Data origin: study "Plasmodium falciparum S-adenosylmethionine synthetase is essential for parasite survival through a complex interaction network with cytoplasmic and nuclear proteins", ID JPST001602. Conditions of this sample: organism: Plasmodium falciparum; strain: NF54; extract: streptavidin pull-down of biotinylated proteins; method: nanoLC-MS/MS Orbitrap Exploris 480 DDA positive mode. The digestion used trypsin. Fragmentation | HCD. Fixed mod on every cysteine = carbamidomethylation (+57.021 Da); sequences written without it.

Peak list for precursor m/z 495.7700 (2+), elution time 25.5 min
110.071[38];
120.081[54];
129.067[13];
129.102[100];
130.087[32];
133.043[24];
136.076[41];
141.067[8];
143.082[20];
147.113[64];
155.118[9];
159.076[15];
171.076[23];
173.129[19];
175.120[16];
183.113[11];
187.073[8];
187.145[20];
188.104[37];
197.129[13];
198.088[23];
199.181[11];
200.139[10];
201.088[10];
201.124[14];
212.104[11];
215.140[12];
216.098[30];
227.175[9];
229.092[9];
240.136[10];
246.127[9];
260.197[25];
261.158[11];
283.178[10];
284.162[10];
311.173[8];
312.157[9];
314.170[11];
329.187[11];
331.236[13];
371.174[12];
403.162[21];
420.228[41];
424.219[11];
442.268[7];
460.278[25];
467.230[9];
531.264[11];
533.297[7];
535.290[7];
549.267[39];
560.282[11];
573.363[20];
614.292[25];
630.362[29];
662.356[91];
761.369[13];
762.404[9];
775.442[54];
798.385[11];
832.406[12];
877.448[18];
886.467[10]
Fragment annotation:
ion	m/z
y1 +K	147.113
y2 +L	260.197
y3 +C	420.228
y4 +E	549.267
y5 +I	662.356
y6 +I	775.442
b2 +NT	216.098
b3 +I	329.187
b4 +I	442.268
y1-H2O	129.102
y1-NH3	130.087
y4-H2O	531.264
b2-H2O	198.088
b3-H2O	311.173
b3-NH3	312.157
a2	188.104
immonium C(cam)	133.043
Proposed sequence: NTIIECLK
Probability: 0.99
PTMs: only the fixed ones
Elemental formula: C42H75N11O14S
Error: +3.9 ppm
Share of listed intensity explained: 46%
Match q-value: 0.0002